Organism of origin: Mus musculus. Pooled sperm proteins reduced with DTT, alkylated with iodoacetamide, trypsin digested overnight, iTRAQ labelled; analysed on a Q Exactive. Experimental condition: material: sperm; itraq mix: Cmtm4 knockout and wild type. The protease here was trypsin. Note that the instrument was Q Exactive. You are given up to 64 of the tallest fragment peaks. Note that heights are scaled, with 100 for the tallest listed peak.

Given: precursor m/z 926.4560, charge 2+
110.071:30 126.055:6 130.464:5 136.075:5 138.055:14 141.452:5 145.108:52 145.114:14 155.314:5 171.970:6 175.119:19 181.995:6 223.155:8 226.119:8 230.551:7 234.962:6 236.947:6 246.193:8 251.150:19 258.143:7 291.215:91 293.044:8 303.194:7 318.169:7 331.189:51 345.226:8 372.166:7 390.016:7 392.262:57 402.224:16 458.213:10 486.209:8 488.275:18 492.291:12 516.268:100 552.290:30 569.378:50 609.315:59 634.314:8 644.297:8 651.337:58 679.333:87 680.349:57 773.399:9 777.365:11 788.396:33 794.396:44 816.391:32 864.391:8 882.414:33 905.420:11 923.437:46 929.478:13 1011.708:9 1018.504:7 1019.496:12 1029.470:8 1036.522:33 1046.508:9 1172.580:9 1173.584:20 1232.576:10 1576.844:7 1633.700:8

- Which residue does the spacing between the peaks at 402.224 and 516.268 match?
  The gap is 114.044, which matches asparagine (N), residue mass 114.043.

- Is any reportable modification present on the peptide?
  Yes. To be listed: an iTRAQ 4-plex tag on the N-terminus, carbamidomethylation on C11 and an iTRAQ 4-plex tag on K13.

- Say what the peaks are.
  291.215 y1 +K[+144.1021] | 392.262 y2 +T | 552.290 y3 +C[+57.0215] | 609.315 y4 +G | 680.349 y5 +A | 794.396 y6 +N | 923.437 y7 +E | 1036.522 y8 +L | 1173.584 y9 +H | 331.189 b1 +[+144.1021]-W | 402.224 b2 +A | 516.268 b3 +N | 679.333 b4 +Y | 816.391 b5 +H | 929.478 b6 +L | 777.365 y6-NH3 | 905.420 y7-H2O | 1018.504 y8-H2O | 1019.496 y8-NH3 | 303.194 a1 | 488.275 a3 | 651.337 a4 | 788.396 a5 | 223.155 HL-CO internal | 251.150 HL internal | 486.209 ANYH internal | 110.071 immonium H | 136.075 immonium Y | 145.108 tag ion

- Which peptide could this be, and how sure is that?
  [+144.1021]-WANYHLENAGC[+57.0215]TK[+144.1021] 0.99

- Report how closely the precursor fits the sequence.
  Expected m/z 926.4561; deviation -0.2 ppm.

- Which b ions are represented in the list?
  b1, b2, b3, b4, b5 and b6.

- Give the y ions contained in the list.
  y1, y2, y3, y4, y5, y6, y7, y8 and y9.

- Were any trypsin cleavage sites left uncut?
  Missed cleavages: none.